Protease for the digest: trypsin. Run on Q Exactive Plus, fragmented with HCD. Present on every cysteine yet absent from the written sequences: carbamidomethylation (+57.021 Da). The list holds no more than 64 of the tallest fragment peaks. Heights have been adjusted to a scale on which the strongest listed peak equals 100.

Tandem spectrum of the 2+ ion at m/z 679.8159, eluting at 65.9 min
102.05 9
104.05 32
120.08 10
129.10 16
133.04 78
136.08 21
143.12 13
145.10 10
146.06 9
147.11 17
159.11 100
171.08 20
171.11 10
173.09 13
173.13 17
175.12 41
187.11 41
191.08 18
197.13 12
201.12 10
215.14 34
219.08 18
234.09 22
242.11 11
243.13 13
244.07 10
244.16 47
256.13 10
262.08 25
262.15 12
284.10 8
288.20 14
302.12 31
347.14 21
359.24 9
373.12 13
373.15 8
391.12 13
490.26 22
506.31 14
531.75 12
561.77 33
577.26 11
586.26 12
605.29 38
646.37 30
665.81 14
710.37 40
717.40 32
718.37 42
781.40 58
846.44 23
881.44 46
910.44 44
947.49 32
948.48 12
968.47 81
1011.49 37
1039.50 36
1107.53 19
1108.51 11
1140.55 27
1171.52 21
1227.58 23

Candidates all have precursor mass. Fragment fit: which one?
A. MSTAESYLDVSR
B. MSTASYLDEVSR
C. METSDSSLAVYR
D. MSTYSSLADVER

Candidate B: MSTASYLDEVSR. Looking at matched b and y ions, we get 7 for A, 11 for B, 2 for C and 5 for D.

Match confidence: 0.99
Explained peaks:
immonium E: 102.05
immonium M: 104.05
immonium Y: 136.08
y1: 175.12
a2: 191.08
b2: 219.08
y2: 262.15
b3-18: 302.12
b4-18: 373.15
y4: 490.26
y10-18(2+): 561.77
y5: 605.29
y6: 718.37
y7: 881.44
y8: 968.47
y9: 1039.50
y10: 1140.55
y11: 1227.58